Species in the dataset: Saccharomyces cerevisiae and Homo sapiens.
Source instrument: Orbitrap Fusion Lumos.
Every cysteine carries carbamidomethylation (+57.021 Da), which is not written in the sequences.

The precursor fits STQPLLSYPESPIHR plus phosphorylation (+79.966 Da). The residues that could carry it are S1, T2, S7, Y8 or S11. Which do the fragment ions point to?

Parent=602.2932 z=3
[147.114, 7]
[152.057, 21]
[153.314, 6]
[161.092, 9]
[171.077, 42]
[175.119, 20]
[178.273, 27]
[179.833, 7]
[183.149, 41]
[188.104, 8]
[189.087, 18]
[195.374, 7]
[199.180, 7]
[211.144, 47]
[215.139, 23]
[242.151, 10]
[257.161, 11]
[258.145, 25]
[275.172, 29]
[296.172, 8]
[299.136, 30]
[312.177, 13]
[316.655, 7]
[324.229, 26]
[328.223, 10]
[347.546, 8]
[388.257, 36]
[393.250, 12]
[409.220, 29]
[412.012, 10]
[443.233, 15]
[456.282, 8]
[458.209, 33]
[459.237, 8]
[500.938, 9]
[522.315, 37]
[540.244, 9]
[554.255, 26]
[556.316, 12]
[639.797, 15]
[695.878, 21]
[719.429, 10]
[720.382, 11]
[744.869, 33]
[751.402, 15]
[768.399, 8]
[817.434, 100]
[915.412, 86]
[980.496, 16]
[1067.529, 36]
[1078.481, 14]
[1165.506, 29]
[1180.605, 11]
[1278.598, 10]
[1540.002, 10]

Localization to S11 is in line with y7^2+ at 458.209 and y7 at 915.412; localization to Y8 is not. The ions y7^2+ at 458.209, y7 at 915.412 and y8 at 1078.481 fit S11 and not S7. Looking at y7^2+ at 458.209, y12^2+ at 744.869 and y7 at 915.412, the match is with S11, not with T2. The position is S11, as in STQPLLSYPES[Phospho]PIHR.

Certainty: 0.99
Fragment assignments:
- y1 +R, 175.12
- y2 +H, 312.18
- y4 +PI, 522.32
- y7 +PES[Phospho], 915.41
- y7^2+, 458.21
- y8 +Y, 1078.48
- y9 +S, 1165.51
- y10 +L, 1278.60
- y10^2+, 639.80
- y12^2+ +PL, 744.87
- b2 +ST, 189.09
- y5-H3PO4^2+, 296.17
- y6-H3PO4, 720.38
- y7-H3PO4, 817.43
- y7-H3PO4^2+, 409.22
- y8-H3PO4, 980.50
- y9-H3PO4, 1067.53
- y10-H3PO4, 1180.61
- y12-H3PO4^2+, 695.88
- b2-H2O, 171.08
- b3-H2O, 299.14
- a2, 161.09
- int PL-CO, 183.15
- int PL, 211.14
- int PLL, 324.23